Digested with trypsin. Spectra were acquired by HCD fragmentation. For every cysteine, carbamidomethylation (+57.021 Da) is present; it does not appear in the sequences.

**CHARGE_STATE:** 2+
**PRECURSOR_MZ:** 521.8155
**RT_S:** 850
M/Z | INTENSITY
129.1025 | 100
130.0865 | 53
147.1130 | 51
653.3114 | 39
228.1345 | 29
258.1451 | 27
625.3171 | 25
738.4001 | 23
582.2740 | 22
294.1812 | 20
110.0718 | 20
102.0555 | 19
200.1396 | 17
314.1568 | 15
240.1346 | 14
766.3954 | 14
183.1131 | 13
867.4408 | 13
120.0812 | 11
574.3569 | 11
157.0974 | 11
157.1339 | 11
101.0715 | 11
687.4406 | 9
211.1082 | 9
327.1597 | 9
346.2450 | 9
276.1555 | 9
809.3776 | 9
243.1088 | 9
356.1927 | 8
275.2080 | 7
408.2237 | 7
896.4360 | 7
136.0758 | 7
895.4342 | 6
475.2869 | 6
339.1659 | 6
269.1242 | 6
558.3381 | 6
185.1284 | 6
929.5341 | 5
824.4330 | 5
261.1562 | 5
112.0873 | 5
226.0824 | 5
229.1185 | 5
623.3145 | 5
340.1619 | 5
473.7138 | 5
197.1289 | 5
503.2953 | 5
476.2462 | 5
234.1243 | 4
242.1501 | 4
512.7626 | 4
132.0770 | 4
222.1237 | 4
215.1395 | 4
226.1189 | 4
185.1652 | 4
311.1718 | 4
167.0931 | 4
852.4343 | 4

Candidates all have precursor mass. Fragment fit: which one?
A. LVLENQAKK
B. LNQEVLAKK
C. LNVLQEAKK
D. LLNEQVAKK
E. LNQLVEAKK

E, LNQLVEAKK. A count of matched b and y ions gives 4 for A, 7 for B, 6 for C, 4 for D and 9 for E.

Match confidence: almost certain
Labelled peaks: 147.1130 is y_1; 275.2080 is y_2; 346.2450 is y_3; 475.2869 is y_4; 574.3569 is y_5; 687.4406 is y_6; 929.5341 is y_8; 228.1345 is b_2; 356.1927 is b_3; 129.1025 is y_1-H2O; 130.0865 is y_1-NH3; 211.1082 is b_2-NH3; 339.1659 is b_3-NH3; 200.1396 is a_2; 101.0715 is imm. Q; 102.0555 is imm. E